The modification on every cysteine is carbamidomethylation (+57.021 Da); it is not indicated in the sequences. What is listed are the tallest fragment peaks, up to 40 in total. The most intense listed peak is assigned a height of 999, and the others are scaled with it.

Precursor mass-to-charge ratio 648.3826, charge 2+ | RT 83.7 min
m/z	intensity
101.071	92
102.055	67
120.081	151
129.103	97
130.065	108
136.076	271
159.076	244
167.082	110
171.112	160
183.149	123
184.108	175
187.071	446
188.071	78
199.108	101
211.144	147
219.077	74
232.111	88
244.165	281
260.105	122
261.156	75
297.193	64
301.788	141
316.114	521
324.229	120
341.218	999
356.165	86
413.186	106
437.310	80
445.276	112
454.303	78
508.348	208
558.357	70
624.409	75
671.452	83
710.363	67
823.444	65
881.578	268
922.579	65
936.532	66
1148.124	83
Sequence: DAEVPIILAINK, high, 98%
Modifications: none | Chemical formula: C59H102N14O18 | Error: +0.8 ppm | Share of listed intensity explained: 38% | Bonds covered: 7 of 11 | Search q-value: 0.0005 | Protein's organism: Mus musculus | Neutral mass: 1294.751 Da | Order not shown by the fragments: D1-A2, P5-I6, A9-I10, N11-K12
Labelled peaks: 261.16 -> y2 | 445.28 -> y4 | 558.36 -> y5 | 671.45 -> y6 | 881.58 -> y8 | 187.07 -> b2 | 316.11 -> b3 | 129.10 -> y1-H2O | 159.08 -> a2 | 324.23 -> internal PII | 437.31 -> internal PIIL | 508.35 -> internal PIILA | 102.06 -> imm(E)

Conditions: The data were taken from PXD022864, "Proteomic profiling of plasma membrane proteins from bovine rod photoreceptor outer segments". Species listed for the study: Bos taurus and Mus musculus. Experimental condition: material: retina serial section; section number: 3. The proteins were cleaved with trypsin. Run on Q Exactive HF, fragmented with HCD.